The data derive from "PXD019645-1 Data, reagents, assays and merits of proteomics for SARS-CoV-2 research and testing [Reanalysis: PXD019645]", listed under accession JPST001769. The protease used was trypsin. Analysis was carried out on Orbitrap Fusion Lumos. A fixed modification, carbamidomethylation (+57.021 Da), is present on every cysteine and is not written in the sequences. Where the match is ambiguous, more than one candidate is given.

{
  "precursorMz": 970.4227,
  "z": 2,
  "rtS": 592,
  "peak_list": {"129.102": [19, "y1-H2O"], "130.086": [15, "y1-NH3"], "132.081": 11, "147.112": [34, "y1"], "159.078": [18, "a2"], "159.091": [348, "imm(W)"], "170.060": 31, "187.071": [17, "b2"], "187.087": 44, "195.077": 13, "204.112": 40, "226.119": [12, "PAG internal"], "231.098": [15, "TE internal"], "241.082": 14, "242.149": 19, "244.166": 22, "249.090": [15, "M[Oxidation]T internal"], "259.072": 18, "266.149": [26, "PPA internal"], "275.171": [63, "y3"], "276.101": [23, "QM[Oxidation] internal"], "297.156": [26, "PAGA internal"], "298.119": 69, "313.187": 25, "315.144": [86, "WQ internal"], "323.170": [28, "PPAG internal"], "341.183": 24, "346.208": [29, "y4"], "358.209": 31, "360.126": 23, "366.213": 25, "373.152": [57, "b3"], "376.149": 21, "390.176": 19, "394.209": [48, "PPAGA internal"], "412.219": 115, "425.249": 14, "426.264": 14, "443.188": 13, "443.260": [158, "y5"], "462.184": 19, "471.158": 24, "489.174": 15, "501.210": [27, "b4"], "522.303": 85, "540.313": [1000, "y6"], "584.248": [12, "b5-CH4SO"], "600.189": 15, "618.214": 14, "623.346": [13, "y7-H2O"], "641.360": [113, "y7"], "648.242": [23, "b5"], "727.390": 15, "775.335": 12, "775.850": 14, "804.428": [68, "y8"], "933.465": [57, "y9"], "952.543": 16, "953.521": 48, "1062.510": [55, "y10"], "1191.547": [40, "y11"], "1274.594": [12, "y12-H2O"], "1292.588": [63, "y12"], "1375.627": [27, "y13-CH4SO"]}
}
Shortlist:
- DAWQM[Oxidation]TEEEYTPPAGAK 0.99
Intensity explained: 74%
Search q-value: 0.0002
Neutral mass: 1938.831 Da
Order not shown by the fragments: D1-A2, G15-A16